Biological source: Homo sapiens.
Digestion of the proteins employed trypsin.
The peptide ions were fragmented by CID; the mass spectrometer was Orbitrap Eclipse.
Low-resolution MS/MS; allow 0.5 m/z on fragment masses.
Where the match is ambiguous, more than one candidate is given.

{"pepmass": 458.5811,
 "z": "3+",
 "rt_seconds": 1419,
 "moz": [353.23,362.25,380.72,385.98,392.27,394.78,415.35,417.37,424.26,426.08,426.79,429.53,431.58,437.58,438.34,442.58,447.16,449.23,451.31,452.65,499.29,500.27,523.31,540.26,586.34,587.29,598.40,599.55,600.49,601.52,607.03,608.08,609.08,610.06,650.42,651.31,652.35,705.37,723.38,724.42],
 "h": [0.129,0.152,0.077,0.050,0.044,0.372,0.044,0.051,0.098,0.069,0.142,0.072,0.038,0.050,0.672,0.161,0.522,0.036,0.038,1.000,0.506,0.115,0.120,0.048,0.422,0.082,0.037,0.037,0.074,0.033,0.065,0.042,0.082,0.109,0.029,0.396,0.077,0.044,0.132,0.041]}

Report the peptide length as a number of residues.
9 residues.

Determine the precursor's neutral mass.
Mass (neutral) 1372.721 Da, computed as (m/z − 1.00728) × 3.

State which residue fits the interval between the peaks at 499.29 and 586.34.
Between the peaks lies a gap of 87.05, matching serine (S), for which the residue mass is 87.03.

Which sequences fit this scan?
[+304.2071]-SMQHSPNLR
Probability: 0.99
Other contenders: none in contention

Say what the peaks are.
353.23 y(6)-H2O++, 362.25 y(6)++, 392.27 b(1), 394.78 b(4)++, 438.34 b(5)++, 452.65 p-H2O+++, 499.29 y(4), 500.27 y(4) 13C, 523.31 b(2), 586.34 y(5), 587.29 y(5) 13C, 600.49 b(8)++, 651.31 b(3), 652.35 b(3) 13C, 723.38 y(6), 724.42 y(6) 13C

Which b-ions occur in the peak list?
b1, b2, b3, b4, b5 and b8.